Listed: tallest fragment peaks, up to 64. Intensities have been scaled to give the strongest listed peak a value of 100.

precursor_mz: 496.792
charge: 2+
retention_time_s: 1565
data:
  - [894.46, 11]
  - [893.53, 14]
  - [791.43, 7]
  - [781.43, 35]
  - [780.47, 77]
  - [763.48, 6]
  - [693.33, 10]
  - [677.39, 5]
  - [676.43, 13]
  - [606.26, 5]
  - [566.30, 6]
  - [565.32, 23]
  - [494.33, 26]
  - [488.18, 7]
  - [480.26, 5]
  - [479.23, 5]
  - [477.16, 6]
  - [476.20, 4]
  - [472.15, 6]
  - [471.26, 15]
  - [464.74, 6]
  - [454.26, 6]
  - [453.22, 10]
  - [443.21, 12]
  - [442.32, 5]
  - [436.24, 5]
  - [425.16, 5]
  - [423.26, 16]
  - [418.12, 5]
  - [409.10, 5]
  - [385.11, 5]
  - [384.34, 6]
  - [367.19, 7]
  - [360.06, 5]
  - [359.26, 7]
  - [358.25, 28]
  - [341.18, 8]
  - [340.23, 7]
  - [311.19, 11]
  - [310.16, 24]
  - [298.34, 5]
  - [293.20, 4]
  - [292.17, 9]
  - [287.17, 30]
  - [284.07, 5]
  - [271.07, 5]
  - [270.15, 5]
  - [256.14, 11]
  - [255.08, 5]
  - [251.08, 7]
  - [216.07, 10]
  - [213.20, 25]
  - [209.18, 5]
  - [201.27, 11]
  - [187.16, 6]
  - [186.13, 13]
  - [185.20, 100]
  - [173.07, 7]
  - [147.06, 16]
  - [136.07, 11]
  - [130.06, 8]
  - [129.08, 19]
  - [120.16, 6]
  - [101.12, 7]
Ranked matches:
- VLSQAALYK: firm, 99%
Mods: none; Chemical formula: C46H77N11O13; Explained intensity: 56%; Bonds covered: 8 of 8; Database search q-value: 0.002; Protein match: DNA-directed RNA polymerase subunit beta'' (rpoC2, Q7PCJ6); Location: 3082-3090; Taxon: Chlamydomonas reinhardtii; Observed mass: 991.569 Da; Order not fixed by the main ion series: none
Ion assignments: y1 at 147.06; y2 at 310.16; y3 at 423.26; y4 at 494.33; y5 at 565.32; y6 at 693.33; y7 at 780.47; y8 at 893.53; b2 at 213.20; y1-H2O at 129.08; y2-H2O at 292.17; y6-NH3 at 676.43; y7-NH3 at 763.48; a2 at 185.20; a5 at 471.26; Y immonium at 136.07; y5 isotope at 566.30; y6-NH3 isotope at 677.39; y7 isotope at 781.43

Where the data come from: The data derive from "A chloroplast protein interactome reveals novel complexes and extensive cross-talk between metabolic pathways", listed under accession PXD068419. The sample was sourced from Chlamydomonas reinhardtii. Cryo-ground cells, digitonin solubilization, anti-FLAG magnetic bead pull-down with 3xFLAG peptide elution, short SDS-PAGE, in-gel trypsin digestion; nanoLC C18 30-min gradient, Orbitrap Fusion Lumos DDA positive mode, HCD ion-trap MS2. Experimental condition: material: cells; genotype: expressing Venus-3xFLAG-tagged chloroplast protein; treatment: anti-FLAG affinity purification; medium: TP medium, air bubbling, 150 umol photons m-2 s-1 light; extract: FLAG pull-down eluate, in-gel tryptic digest. Digestion protease: trypsin. Instrument used: Orbitrap Fusion Lumos. Fragment masses are of low resolution, good to about 0.5 m/z.